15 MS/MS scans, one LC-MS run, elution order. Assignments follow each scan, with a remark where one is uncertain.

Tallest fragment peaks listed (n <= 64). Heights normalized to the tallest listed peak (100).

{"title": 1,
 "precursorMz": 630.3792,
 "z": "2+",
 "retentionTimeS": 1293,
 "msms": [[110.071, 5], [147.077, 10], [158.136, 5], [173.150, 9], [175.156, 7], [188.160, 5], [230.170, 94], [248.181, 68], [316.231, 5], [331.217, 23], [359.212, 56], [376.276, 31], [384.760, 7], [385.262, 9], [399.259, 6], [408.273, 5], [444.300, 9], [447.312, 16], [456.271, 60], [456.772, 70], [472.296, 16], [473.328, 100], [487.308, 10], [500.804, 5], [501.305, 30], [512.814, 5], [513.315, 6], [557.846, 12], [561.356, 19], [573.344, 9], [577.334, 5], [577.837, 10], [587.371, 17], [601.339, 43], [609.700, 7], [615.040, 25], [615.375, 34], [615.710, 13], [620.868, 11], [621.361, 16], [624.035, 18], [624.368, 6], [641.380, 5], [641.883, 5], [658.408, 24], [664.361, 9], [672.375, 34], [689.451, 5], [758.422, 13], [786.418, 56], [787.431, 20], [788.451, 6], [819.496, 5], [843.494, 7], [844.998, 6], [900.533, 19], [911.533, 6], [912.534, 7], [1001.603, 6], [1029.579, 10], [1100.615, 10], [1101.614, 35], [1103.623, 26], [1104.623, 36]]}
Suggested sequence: [TMT6plex]-EIEANPK[TMT6plex] with an M+1 precursor
Probability: 90%
Calculated monoisotopic mass: 1257.7334 Da | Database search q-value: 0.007 | Order taken from the database: none
Fragment annotation: 230.170 = intact tag | 331.217 = a1 | 359.212 = b1 | 376.276 = y1 | 444.300 = a2 | 472.296 = b2 | 473.328 = y2 | 573.344 = a3 | 587.371 = y3 | 601.339 = b3 | 620.868 = precursor-H2O²⁺ | 621.361 = precursor-NH3²⁺ | 641.380 = y4-NH3 | 658.408 = y4 | 672.375 = b4 | 758.422 = a5 | 786.418 = b5 | 900.533 = y6

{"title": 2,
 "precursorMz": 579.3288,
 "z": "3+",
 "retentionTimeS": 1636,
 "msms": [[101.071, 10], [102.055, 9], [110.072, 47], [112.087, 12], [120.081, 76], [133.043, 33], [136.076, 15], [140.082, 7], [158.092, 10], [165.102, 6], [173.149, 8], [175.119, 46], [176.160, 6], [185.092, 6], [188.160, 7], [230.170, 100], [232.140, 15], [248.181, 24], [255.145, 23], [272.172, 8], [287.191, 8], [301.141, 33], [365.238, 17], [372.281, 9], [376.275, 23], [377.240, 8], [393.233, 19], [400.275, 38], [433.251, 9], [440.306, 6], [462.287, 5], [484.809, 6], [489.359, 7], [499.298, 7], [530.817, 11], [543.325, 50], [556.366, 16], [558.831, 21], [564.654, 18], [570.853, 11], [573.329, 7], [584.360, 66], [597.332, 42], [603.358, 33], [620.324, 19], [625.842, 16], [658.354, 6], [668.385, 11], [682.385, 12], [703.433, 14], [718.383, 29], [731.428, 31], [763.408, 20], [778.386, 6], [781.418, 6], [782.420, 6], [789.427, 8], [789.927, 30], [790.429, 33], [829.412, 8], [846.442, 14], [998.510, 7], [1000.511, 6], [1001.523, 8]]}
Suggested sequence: [TMT6plex]-FQN[Deamidated]K[TMT6plex]TN[Deamidated]GITPR
Probability: 90%
Other candidates: [TMT6plex]-FQ[Deamidated]NK[TMT6plex]TN[Deamidated]GITPR, probability 5%
Calculated monoisotopic mass: 1734.9670 Da | Order taken from the database: Q2-N3, K4-T5
Fragment annotation (first sequence): 101.071 = imm Q | 112.087 = imm R-NH3 | 120.081 = imm F | 158.092 = y1-NH3 | 175.119 = y1 | 230.170 = intact tag | 255.145 = y2-NH3 | 272.172 = y2 | 377.240 = b1 | 530.817 = b5-H2O²⁺ | 543.325 = y5 | 558.831 = y8²⁺ | 573.329 = precursor-H2O³⁺ | 597.332 = b6²⁺ | 620.324 = b3 | 625.842 = b7²⁺ | 658.354 = y6 | 682.385 = b8²⁺

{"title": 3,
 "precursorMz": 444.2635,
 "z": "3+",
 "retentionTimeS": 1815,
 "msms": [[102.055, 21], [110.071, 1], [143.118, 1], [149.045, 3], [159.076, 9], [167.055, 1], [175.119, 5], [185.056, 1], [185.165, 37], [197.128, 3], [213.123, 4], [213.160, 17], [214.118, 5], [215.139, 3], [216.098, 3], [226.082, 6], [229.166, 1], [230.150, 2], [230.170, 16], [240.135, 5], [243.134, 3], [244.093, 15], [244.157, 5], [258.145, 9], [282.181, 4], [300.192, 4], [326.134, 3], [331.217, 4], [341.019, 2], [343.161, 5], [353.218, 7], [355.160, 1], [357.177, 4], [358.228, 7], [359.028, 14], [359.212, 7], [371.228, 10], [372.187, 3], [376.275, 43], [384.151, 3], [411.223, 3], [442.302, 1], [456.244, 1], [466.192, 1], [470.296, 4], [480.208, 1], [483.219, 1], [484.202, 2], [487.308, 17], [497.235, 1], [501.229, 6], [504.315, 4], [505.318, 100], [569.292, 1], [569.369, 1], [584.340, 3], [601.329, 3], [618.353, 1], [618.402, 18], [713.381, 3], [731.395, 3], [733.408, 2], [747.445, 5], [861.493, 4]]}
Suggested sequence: LVSAVNEIEK[TMT6plex]
Probability: 99%
Calculated monoisotopic mass: 1329.7707 Da | Order taken from the database: L1-V2
Fragment annotation: 102.055 = imm E | 159.076 = internal SA | 185.165 = a2 | 213.160 = b2 | 214.118 = internal VN | 215.139 = internal EI-CO | 216.098 = internal NE-CO | 226.082 = internal NE-H2O | 230.170 = intact tag | 240.135 = internal VSA-H2O | 243.134 = internal EI | 244.093 = internal NE | 244.157 = y2-H2O²⁺ | 258.145 = internal VSA | 282.181 = b3-H2O | 300.192 = b3 | 343.161 = internal VNE | 353.218 = b4-H2O | 357.177 = internal NEI | 371.228 = b4 | 372.187 = internal SAVN | 376.275 = y1 | 442.302 = a5 | 456.244 = internal VNEI | 470.296 = b5 | 487.308 = y2-H2O | 505.318 = y2 | 584.340 = b6 | 618.402 = y3 | 713.381 = b7 | 747.445 = y4 | 861.493 = y5

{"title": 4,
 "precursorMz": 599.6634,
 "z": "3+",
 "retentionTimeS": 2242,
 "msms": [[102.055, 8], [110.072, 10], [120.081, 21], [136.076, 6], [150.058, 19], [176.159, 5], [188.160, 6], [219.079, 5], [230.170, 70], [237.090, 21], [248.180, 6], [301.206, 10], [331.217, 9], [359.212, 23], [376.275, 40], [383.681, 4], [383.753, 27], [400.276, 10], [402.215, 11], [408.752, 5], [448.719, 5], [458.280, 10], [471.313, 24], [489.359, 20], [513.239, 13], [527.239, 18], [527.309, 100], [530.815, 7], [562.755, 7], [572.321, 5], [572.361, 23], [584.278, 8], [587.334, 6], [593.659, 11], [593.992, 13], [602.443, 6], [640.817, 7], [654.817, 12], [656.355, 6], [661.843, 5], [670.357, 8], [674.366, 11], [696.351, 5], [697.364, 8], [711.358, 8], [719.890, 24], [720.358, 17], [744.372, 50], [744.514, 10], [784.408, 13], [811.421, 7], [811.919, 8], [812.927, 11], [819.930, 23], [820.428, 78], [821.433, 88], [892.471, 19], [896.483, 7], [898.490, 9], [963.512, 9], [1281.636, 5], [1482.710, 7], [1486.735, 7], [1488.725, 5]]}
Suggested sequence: [TMT6plex]-EVNGDASEAALLK[TMT6plex] with a sodium ion in place of a proton (+21.982 Da); the site is not settled
Probability: 90%
Fragment annotation: 102.055 = imm E | 230.170 = intact tag | 331.217 = a1 | 359.212 = b1 | 376.275 = y1 | 458.280 = b2 | 489.359 = y2 | 527.309 = y8²⁺ | 572.321 = b3 | 593.659 = precursor-H2O³⁺ | 593.992 = precursor-NH3³⁺ | 602.443 = y3 | 661.843 = y11-NH3²⁺ | 670.357 = y11²⁺ | 719.890 = y12²⁺ | 744.372 = b5 | 744.514 = y5

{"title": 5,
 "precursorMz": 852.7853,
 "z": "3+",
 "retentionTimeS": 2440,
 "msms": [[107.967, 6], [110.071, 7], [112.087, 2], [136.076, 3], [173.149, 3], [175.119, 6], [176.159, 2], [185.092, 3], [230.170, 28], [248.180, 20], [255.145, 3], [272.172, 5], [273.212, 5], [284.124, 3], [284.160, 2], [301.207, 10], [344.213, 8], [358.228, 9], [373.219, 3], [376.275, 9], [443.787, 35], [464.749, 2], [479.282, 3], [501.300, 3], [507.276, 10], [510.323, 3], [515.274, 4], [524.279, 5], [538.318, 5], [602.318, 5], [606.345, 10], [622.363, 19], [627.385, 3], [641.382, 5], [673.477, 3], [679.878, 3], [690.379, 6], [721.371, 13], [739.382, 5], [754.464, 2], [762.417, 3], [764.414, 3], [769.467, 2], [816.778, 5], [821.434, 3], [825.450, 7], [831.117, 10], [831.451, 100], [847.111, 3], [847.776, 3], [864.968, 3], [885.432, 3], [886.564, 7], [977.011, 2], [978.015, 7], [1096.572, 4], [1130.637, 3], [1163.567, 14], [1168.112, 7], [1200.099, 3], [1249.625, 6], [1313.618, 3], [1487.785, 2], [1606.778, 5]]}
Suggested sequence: [TMT6plex]-AGPM[Oxidation]PEGLAEDIEN[Deamidated]GK[TMT6plex]VTPR
Probability: 95%
Calculated monoisotopic mass: 2555.3307 Da | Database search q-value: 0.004 | Order taken from the database: P3-M4, P5-E6, L8-A9, G15-V17
Fragment annotation: 112.087 = imm R-NH3 | 175.119 = y1 | 230.170 = intact tag | 255.145 = y2-NH3 | 272.172 = y2 | 273.212 = a1 | 284.124 = internal PEG | 301.207 = b1 | 358.228 = b2 | 373.219 = y3 | 443.787 = y6²⁺ | 501.300 = y7²⁺ | 538.318 = b4-CH4SO | 602.318 = b4 | 622.363 = y9²⁺ | 679.878 = y10²⁺ | 764.414 = b6-CH4SO | 821.434 = b7-CH4SO | 831.451 = precursor-CH4SO³⁺ | 847.111 = precursor-NH3³⁺ | 864.968 = y14²⁺ | 885.432 = b7 | 886.564 = y6 | 978.015 = y16²⁺ | 1130.637 = y8 | 1249.625 = b11-CH4SO | 1313.618 = b11 | 1487.785 = y11 | 1606.778 = b14-CH4SO

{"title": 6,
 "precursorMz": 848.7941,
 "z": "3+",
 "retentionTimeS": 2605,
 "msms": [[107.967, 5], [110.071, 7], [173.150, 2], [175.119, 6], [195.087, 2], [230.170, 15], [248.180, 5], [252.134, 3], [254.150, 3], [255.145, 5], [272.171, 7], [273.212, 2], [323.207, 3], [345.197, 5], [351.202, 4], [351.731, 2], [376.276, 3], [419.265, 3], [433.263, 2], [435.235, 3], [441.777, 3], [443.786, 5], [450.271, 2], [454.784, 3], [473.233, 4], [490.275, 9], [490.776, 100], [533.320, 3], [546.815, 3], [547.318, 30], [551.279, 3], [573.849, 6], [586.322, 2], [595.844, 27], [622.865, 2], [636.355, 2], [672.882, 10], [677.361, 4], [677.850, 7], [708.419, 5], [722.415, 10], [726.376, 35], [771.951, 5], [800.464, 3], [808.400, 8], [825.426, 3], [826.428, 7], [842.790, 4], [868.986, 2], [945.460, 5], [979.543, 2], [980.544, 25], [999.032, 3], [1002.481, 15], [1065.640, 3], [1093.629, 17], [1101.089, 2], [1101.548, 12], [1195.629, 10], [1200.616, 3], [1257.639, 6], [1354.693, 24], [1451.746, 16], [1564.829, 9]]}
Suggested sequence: [TMT6plex]-DK[TMT6plex]YDLPPGVVGHMELYPR
Probability: 75%
Fragment annotation: 110.071 = imm H | 175.119 = y1 | 195.087 = internal GH | 230.170 = intact tag | 252.134 = internal PPG | 254.150 = internal PGV | 255.145 = y2-NH3 | 272.171 = y2 | 345.197 = b1 | 351.202 = internal PPGV | 351.731 = b2²⁺ | 433.263 = b3²⁺ | 435.235 = y3 | 450.271 = internal PPGVV | 473.233 = y7²⁺ | 490.776 = b4²⁺ | 547.318 = b5²⁺ | 551.279 = y9²⁺ | 595.844 = b6²⁺ | 636.355 = internal K[TMT6plex]YD | 672.882 = b8²⁺ | 677.361 = y5 | 677.850 = y12²⁺ | 722.415 = b9²⁺ | 726.376 = y13²⁺ | 771.951 = b10²⁺ | 800.464 = b11²⁺ | 808.400 = y6 | 842.790 = precursor-H2O³⁺ | 868.986 = b12²⁺ | 945.460 = y7 | 980.544 = b4 | 999.032 = b14²⁺ | 1002.481 = y8 | 1065.640 = a5 | 1093.629 = b5 | 1101.548 = y9 | 1200.616 = y10 | 1257.639 = y11 | 1354.693 = y12 | 1451.746 = y13 | 1564.829 = y14

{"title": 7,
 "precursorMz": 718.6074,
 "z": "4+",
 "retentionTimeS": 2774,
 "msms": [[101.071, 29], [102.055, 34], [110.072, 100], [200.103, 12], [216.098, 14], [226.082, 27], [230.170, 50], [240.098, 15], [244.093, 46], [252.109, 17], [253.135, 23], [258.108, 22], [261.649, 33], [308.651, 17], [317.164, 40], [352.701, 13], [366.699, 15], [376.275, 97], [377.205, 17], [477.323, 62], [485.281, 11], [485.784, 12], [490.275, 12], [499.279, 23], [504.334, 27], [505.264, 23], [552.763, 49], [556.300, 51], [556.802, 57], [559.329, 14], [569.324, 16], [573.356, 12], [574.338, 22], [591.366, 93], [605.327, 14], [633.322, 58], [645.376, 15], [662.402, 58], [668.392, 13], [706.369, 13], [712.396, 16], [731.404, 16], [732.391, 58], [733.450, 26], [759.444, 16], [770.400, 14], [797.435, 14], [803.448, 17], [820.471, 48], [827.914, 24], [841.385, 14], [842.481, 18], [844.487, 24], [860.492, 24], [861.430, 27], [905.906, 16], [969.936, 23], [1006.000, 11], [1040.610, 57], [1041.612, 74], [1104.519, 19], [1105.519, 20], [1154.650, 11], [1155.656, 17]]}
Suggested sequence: [TMT6plex]-M[Oxidation]QQVENELDQAQEQLSAANTK[TMT6plex] + a sodium ion in place of a proton (+21.982 Da) (site open)
Probability: 90%
Fragment annotation: 101.071 = imm Q | 102.055 = imm E | 230.170 = intact tag | 376.275 = y1 | 377.205 = b1 | 477.323 = y2 | 505.264 = b2 | 569.324 = b3-CH4SO | 573.356 = y3-H2O | 574.338 = y3-NH3 | 591.366 = y3 | 605.327 = a3 | 633.322 = b3 | 645.376 = y4-NH3 | 662.402 = y4 | 668.392 = b4-CH4SO | 706.369 = y11²⁺ | 732.391 = b4 | 770.400 = y12²⁺ | 797.435 = b5-CH4SO | 803.448 = y6-NH3 | 820.471 = y6 | 827.914 = y13²⁺ | 861.430 = b5 | 1006.000 = y16²⁺ | 1104.519 = b7 | 1105.519 = b7+i

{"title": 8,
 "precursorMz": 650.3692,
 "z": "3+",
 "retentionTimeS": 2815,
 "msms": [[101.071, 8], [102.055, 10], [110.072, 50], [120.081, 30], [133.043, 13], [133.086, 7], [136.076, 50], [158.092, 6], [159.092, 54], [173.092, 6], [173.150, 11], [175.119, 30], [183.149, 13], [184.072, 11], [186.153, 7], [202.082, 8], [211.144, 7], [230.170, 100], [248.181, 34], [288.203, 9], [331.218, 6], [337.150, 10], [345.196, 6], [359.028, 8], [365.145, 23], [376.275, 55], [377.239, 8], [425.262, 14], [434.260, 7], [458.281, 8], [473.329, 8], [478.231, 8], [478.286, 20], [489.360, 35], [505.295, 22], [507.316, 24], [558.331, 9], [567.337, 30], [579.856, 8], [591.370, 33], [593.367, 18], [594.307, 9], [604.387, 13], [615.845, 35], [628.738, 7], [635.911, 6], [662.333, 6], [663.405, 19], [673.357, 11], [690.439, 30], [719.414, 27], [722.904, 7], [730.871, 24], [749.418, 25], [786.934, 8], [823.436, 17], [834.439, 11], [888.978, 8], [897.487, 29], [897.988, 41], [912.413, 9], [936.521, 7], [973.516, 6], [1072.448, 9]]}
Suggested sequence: [TMT6plex]-FGAPFPIRN[Deamidated]DDIK[TMT6plex]
Probability: 99%
Calculated monoisotopic mass: 1948.0824 Da | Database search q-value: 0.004 | Order taken from the database: P4-F5, P6-R8
Fragment annotation: 120.081 = imm F | 230.170 = intact tag | 376.275 = y1 | 377.239 = b1 | 434.260 = b2 | 489.360 = y2 | 505.295 = b3 | 558.331 = b8²⁺ | 604.387 = y3 | 615.845 = b9²⁺ | 673.357 = b10²⁺ | 719.414 = y4 | 722.904 = y10²⁺ | 730.871 = b11²⁺ | 749.418 = b5 | 786.934 = y12²⁺ | 834.439 = y5 | 973.516 = y6-NH3

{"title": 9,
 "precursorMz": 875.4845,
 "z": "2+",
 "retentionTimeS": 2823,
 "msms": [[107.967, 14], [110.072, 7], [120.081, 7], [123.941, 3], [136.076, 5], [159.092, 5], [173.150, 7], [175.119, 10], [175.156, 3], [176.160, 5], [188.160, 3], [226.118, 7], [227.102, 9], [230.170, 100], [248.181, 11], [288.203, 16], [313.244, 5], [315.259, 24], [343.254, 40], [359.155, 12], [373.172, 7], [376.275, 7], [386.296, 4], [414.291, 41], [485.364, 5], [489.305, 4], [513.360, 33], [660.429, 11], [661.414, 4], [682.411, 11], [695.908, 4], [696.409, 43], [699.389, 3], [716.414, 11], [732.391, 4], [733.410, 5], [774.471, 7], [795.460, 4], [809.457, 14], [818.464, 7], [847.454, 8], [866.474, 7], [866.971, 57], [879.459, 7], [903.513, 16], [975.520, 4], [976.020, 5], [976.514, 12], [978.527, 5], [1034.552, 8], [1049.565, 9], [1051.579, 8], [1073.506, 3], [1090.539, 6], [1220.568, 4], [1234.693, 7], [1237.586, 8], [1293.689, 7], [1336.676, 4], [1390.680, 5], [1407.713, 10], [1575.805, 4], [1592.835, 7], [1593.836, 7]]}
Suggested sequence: [TMT6plex]-IAVFNEMK[TMT6plex]PEN
Probability: 99%
Calculated monoisotopic mass: 1748.9537 Da | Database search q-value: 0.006 | Order taken from the database: P9-E10
Fragment annotation: 120.081 = imm F | 227.102 = internal PE | 230.170 = intact tag | 315.259 = a1 | 343.254 = b1 | 359.155 = y3 | 386.296 = a2 | 414.291 = b2 | 485.364 = a3 | 489.305 = internal MK[TMT6plex] | 513.360 = b3 | 660.429 = b4 | 696.409 = b8²⁺ | 699.389 = y4-NH3 | 716.414 = y4 | 732.391 = internal NEMK[TMT6plex] | 774.471 = b5 | 809.457 = b10²⁺ | 847.454 = y5 | 866.474 = precursor-H2O²⁺ | 866.971 = precursor-NH3²⁺ | 903.513 = b6 | 1034.552 = b7 | 1073.506 = y7-NH3 | 1090.539 = y7 | 1336.676 = y9 | 1390.680 = y10-NH3 | 1407.713 = y10

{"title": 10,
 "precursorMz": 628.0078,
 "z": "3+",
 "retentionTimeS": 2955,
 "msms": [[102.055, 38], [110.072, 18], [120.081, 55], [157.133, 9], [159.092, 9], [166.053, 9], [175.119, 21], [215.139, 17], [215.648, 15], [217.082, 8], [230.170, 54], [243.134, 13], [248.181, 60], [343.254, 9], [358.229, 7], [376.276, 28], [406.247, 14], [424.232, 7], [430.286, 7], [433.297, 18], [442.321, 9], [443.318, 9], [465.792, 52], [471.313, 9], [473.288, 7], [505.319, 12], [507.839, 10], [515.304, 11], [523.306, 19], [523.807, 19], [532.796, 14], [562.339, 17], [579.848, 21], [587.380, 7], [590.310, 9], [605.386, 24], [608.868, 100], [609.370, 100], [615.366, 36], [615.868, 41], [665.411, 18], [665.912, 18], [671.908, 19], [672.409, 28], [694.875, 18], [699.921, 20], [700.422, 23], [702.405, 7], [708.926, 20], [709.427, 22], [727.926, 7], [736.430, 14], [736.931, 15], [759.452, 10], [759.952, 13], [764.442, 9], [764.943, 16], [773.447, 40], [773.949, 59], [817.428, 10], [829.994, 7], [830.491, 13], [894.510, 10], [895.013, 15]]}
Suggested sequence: [TMT6plex]-IMLN[Deamidated]DASFLTDVRR with an M+1 precursor
Probability: 35%
Fragment annotation: 120.081 = imm F | 175.119 = y1 | 215.648 = y3²⁺ | 230.170 = intact tag | 343.254 = b1 | 430.286 = y3 | 532.796 = y9²⁺ | 587.380 = b3 | 590.310 = y10²⁺ | 702.405 = b4 | 759.452 = y6 | 817.428 = b5

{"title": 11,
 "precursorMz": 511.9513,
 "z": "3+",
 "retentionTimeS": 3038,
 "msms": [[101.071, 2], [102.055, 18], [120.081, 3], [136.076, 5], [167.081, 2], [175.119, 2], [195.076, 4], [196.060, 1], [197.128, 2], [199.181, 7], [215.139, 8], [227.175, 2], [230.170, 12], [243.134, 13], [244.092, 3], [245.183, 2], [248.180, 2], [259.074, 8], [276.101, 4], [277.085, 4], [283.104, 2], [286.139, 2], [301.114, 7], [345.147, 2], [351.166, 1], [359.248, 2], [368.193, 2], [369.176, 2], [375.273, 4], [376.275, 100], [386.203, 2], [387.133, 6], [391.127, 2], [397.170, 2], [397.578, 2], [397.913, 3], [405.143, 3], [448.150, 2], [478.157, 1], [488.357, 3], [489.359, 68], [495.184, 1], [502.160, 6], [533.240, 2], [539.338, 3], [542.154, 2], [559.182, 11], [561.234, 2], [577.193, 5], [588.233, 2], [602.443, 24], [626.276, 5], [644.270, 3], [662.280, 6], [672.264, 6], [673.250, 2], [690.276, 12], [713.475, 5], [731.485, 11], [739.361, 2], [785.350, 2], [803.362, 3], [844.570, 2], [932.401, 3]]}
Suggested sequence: EM[Oxidation]QDGILELIK[TMT6plex]
Probability: 99%
Calculated monoisotopic mass: 1532.8323 Da | Order taken from the database: E1-M2, D4-G5
Fragment annotation: 101.071 = imm Q | 102.055 = a1 | 199.181 = internal IL-CO | 215.139 = internal LE-CO | 227.175 = internal IL | 230.170 = intact tag | 243.134 = internal LE | 244.092 = internal QD | 245.183 = y2²⁺ | 259.074 = b2-H2O | 276.101 = internal M[Oxidation]Q | 277.085 = b2 | 286.139 = internal DGI | 301.114 = internal QDG | 359.248 = y1-NH3 | 376.275 = y1 | 387.133 = b3-H2O | 391.127 = internal M[Oxidation]QD | 405.143 = b3 | 448.150 = internal M[Oxidation]QDG | 489.359 = y2 | 502.160 = b4-H2O | 559.182 = b5-H2O | 577.193 = b5 | 602.443 = y3 | 626.276 = b6-CH4SO | 662.280 = a6 | 672.264 = b6-H2O | 673.250 = b6-NH3 | 690.276 = b6 | 713.475 = y4-H2O | 731.485 = y4 | 739.361 = b7-CH4SO | 785.350 = b7-H2O | 803.362 = b7 | 844.570 = y5 | 932.401 = b8

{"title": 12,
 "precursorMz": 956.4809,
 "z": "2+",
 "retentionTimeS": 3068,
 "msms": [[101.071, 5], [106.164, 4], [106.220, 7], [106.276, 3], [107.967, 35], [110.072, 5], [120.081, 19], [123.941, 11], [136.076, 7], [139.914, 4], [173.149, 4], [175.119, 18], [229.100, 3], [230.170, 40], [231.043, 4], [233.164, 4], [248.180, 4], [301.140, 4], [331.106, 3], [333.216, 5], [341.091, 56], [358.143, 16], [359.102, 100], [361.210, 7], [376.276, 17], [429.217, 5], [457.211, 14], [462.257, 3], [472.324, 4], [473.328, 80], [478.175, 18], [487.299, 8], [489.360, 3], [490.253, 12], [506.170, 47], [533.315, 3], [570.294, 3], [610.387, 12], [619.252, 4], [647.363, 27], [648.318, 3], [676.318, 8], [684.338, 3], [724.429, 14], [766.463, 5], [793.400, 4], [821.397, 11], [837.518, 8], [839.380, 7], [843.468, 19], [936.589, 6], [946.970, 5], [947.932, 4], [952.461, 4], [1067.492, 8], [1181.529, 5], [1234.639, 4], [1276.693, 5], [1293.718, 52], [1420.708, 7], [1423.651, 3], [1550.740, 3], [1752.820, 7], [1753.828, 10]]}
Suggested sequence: [TMT6plex]-MEGEYIDNLEQALR with an M+2 precursor
Probability: 99%
Calculated monoisotopic mass: 1908.9454 Da | Order taken from the database: G3-E4, L9-E10, Q11-L13
Fragment annotation: 101.071 = imm Q | 136.076 = imm Y | 175.119 = y1 | 230.170 = intact tag | 333.216 = a1 | 361.210 = b1 | 462.257 = a2 | 487.299 = y4 | 490.253 = b2 | 648.318 = a4 | 676.318 = b4 | 839.380 = b5 | 843.468 = y7 | 946.970 = precursor-NH3²⁺ | 952.461 = b6 | 1067.492 = b7 | 1181.529 = b8 | 1234.639 = y10 | 1420.708 = y12 | 1423.651 = b10

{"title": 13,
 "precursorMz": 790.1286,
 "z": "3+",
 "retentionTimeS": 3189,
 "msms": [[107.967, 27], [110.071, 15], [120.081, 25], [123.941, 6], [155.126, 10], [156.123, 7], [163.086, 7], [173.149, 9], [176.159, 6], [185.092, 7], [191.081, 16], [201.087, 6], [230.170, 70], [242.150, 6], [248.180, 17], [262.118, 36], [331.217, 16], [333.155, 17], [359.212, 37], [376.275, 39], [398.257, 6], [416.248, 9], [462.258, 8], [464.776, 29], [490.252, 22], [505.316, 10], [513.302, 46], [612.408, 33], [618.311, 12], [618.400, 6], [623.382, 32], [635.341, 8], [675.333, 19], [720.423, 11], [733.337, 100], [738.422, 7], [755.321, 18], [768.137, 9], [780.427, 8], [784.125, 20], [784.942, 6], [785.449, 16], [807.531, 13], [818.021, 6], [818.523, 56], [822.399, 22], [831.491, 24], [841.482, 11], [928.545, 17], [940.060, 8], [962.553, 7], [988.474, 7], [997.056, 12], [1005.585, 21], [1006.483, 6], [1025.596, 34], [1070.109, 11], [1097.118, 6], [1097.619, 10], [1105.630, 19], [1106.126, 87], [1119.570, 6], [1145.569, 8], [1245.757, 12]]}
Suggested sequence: unidentified

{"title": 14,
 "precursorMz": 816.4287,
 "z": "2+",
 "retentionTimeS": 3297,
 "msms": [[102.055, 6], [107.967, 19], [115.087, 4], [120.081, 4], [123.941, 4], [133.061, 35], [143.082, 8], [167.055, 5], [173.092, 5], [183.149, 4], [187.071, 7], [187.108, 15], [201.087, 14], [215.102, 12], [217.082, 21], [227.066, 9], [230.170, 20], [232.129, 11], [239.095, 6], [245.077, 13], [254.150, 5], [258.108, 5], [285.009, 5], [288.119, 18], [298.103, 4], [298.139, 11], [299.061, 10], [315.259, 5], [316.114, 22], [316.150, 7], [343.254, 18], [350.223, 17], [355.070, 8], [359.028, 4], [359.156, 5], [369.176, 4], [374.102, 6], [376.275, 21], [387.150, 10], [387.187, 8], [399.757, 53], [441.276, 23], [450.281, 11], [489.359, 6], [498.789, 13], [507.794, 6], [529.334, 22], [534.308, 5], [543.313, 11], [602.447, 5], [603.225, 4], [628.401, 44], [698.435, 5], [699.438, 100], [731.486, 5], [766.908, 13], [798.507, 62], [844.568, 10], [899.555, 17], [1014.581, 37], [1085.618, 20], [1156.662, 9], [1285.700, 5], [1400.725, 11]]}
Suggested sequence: [TMT6plex]-LWVAVTDAAEDVN
Probability: 99%
Calculated monoisotopic mass: 1630.8405 Da | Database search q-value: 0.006 | Order taken from the database: none
Fragment annotation: 102.055 = imm E | 115.087 = internal AA-CO | 133.061 = y1 | 143.082 = internal AA | 173.092 = internal AE-CO | 187.071 = internal DA | 201.087 = internal AE | 215.102 = y2-NH3 | 217.082 = internal TD | 227.066 = internal ED-H2O | 230.170 = intact tag | 232.129 = y2 | 245.077 = internal ED | 258.108 = internal DAA | 288.119 = internal TDA | 298.103 = internal AED-H2O | 298.139 = internal VTD-H2O | 315.259 = a1 | 316.114 = internal AED | 316.150 = internal VTD | 343.254 = b1 | 359.156 = internal TDAA | 387.150 = internal DAAE | 387.187 = internal AVTD | 529.334 = b2 | 628.401 = b3 | 699.438 = b4 | 798.507 = b5 | 899.555 = b6 | 1014.581 = b7 | 1085.618 = b8 | 1156.662 = b9 | 1285.700 = b10 | 1400.725 = b11

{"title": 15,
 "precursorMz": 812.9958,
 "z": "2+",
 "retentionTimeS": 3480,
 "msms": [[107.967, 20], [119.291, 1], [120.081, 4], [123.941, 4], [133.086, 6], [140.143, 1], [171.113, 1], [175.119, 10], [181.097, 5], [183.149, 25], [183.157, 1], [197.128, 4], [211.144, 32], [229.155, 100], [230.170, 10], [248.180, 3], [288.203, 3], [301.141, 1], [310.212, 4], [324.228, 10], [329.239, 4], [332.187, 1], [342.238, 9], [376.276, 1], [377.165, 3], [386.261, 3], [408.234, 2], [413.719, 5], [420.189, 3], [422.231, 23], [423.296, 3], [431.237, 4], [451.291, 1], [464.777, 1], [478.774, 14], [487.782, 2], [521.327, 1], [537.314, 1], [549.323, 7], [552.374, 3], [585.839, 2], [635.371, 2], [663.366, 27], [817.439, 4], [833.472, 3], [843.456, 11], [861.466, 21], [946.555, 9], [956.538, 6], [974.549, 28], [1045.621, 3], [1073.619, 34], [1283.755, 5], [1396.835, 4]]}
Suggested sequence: [TMT6plex]-VGYNPTIVPILPI
Probability: 99%
Calculated monoisotopic mass: 1623.9803 Da | Order taken from the database: P5-T6, P9-I10, P12-I13
Fragment annotation: 197.128 = internal VP | 211.144 = y2-H2O | 229.155 = y2 | 230.170 = intact tag | 310.212 = internal IVP | 324.228 = y3-H2O | 329.239 = b1 | 342.238 = y3 | 386.261 = b2 | 423.296 = internal IVPI | 521.327 = a3 | 549.323 = b3 | 552.374 = y5 | 635.371 = a4 | 663.366 = b4 | 833.472 = a6 | 843.456 = b6-H2O | 861.466 = b6 | 946.555 = a7 | 956.538 = b7-H2O | 974.549 = b7 | 1045.621 = a8 | 1073.619 = b8 | 1283.755 = b10 | 1396.835 = b11

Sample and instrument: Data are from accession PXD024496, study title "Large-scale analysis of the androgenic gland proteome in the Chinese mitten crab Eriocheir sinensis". This sample is of Eriocheir sinensis origin. Sample conditions: material: androgenic gland. enzyme=trypsin. Measured on Q Exactive HF (HCD).